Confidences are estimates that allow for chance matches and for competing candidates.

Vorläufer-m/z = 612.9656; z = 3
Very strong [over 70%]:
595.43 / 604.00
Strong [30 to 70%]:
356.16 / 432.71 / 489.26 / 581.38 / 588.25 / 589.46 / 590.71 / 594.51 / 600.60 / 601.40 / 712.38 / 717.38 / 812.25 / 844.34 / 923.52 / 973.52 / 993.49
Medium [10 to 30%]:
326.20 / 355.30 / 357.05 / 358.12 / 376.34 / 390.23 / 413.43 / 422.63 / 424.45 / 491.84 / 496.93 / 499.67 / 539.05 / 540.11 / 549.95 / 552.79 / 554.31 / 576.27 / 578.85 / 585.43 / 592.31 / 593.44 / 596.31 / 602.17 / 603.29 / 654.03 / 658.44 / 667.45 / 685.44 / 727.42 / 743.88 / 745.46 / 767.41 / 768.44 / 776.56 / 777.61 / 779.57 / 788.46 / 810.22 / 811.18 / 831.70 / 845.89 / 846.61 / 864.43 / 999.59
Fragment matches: 390.23 is y4, 489.26 is y5, 588.25 is y6, 717.38 is y7, 864.43 is y8, 432.71 is y8^2, 993.49 is y9, 590.71 is y11^2, 812.25 is y15^2, 844.34 is b8, 422.63 is b8^2, 973.52 is b9, 845.89 is b16^2, 326.20 is b3-18
Rank 1: TLEEGQSVEFEVVDGAK [0.99]
Molecular formula: C79H125N19O31
Share of listed intensity explained: 27%
Bonds covered: 9 of 16
Source protein: Cold shock protein CspB (cspB, Q18BL9)
Organism: Clostridioides difficile
Observed mass: 1835.875 Da
Order not shown by the fragments: T1-L2, E3-Q6, S7-V8, D14-A16

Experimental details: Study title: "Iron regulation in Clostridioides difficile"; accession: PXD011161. Sample: Clostridioides difficile 050-P50-2011. Conditions of this sample: material: cells (cytoplasmic proteome); genotype: wild type; treatment: low iron; dose: 0.2 µM iron; time: exponential growth phase; medium: Clostridium difficile minimal medium (CDMM). The protease used was trypsin. Instrument: LTQ Orbitrap Elite; fragmentation: CID. Fragment masses are of low resolution, good to about 0.5 m/z.